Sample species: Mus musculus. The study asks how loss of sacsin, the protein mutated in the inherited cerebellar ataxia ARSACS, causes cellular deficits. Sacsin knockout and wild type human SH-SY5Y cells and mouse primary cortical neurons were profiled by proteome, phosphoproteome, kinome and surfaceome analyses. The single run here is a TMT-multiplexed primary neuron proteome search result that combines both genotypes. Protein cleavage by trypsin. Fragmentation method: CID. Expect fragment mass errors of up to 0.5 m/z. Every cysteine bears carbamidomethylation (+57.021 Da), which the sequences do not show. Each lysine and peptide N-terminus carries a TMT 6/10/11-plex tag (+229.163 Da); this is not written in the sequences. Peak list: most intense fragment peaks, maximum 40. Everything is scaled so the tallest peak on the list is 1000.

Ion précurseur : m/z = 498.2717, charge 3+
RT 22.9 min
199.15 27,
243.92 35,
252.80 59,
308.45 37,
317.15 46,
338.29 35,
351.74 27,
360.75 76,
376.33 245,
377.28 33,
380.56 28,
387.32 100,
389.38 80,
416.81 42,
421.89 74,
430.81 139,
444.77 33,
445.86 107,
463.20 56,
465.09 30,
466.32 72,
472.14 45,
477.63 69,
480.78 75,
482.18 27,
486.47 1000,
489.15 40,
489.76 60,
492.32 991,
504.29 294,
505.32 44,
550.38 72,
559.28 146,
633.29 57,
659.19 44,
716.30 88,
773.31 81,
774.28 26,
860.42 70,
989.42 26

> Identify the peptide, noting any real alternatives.
ATEGQGSEQK (99%)

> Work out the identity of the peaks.
ion	m/z
b(8)-H2O++	486.47
parent-H2O+++	492.32
y(2)	504.29
y(1)	376.33
b(9)++	559.28
b(7)++	430.81
b(6)++	387.32
b(5)	716.30
b(6)	773.31
y(5)++	389.38
y(4)++	360.75
b(7)	860.42
y(2)++	252.80
y(3)	633.29
y(3)++	317.15
y(2) isotope	505.32
y(1) isotope	377.28
b(6) isotope	774.28
b(8)	989.42

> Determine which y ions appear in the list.
y1, y2, y3, y4 and y5.

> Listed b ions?
b5, b6, b7, b8 and b9.

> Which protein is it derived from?
Antithrombin-III (SERPINC1, P41361, Bos taurus), residues 63 to 72.